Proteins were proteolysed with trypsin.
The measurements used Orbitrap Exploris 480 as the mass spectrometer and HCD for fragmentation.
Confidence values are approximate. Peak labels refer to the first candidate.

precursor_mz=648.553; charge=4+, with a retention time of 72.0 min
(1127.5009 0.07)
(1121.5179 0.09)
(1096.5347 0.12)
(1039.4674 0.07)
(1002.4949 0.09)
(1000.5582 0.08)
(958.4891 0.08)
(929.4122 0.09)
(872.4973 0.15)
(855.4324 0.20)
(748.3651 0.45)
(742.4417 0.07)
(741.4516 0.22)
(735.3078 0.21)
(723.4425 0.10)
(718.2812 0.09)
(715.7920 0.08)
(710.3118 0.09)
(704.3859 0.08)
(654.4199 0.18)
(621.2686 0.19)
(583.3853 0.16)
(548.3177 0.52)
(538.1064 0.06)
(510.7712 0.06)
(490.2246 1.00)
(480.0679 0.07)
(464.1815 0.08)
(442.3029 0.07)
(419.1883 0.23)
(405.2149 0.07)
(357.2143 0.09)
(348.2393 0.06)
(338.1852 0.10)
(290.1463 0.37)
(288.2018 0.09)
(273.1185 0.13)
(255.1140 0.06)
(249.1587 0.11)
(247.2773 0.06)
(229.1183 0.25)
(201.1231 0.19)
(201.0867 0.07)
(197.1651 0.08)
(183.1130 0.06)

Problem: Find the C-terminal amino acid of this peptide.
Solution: Arginine, symbol R.

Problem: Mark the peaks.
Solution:
290.15  y2+
419.19  y3+
490.22  y4+
621.27  y5+
735.31  y6+
357.21  b3+
583.39  b5+
654.42  b6+
741.45  b7+
872.50  b8+
1000.56  b9+
855.43  b16++
273.12  y2-NH3+
718.28  y6-NH3+
723.44  b7-H2O+
201.09  internal AE
201.12  internal LD-CO
229.12  internal LD

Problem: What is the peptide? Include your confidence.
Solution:
1) KLDLIASMQPTHATSDM(+15.99)NMAEDR [99%]

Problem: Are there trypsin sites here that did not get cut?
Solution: The count is 1, after K1.

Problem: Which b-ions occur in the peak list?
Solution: b3, b5, b6, b7, b8, b9 and b16.

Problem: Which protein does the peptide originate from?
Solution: Metal-dependent amidohydrolase with the TIM-barrel fold (Rmet_4653, Q1LEB1), residues 402 to 424.

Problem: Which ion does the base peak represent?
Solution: The annotation at m/z 490.2246 is y4+, which stands for the last 4 residues (AEDR), charge 1+.